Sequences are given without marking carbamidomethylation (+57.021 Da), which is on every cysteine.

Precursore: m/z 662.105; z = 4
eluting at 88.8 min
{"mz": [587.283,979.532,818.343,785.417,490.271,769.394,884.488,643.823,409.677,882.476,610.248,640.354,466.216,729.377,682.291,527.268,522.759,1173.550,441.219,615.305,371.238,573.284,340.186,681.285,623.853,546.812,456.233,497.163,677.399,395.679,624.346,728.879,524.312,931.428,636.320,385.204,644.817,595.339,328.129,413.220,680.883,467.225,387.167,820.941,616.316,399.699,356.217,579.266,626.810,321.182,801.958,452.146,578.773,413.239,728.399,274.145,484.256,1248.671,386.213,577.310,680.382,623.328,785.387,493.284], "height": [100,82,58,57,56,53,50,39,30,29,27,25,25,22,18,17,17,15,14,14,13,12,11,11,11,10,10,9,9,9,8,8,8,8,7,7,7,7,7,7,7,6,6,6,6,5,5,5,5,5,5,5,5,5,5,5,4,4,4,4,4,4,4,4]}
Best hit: DEDHIAHIIELLGPIPIEIAHSGR - 0.50 / DEDHIAHIIELIGPIPIEIAHSGR - 0.50
Precursor neutral mass: 2644.391 Da
Assignments for the leading candidate: 456.23 = y4+, 527.27 = y5+, 640.35 = y6+, 769.39 = y7+, 385.20 = y7++, 882.48 = y8+, 979.53 = y9+, 490.27 = y9++, 546.81 = y10++, 595.34 = y11++, 623.85 = y12++, 680.38 = y13++, 497.16 = b4+, 610.25 = b5+, 681.29 = b6+, 818.34 = b7+, 409.68 = b7++, 931.43 = b8+, 466.22 = b8++, 522.76 = b9++, 1173.55 = b10+, 587.28 = b10++, 643.82 = b11++, 728.88 = b13++, 623.33 = y6-NH3+, 340.19 = PIE internal, 356.22 = IIE internal, 413.24 = ELLG internal, 524.31 = PIEIA internal, 680.88 = y13++ 13C

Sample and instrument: The sample is from Adineta vaga. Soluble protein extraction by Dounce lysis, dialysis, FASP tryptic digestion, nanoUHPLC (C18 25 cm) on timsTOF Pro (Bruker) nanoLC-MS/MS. The sample: material: whole animal soluble protein extract. Digestion protease: trypsin. Instrument used: timsTOF Pro.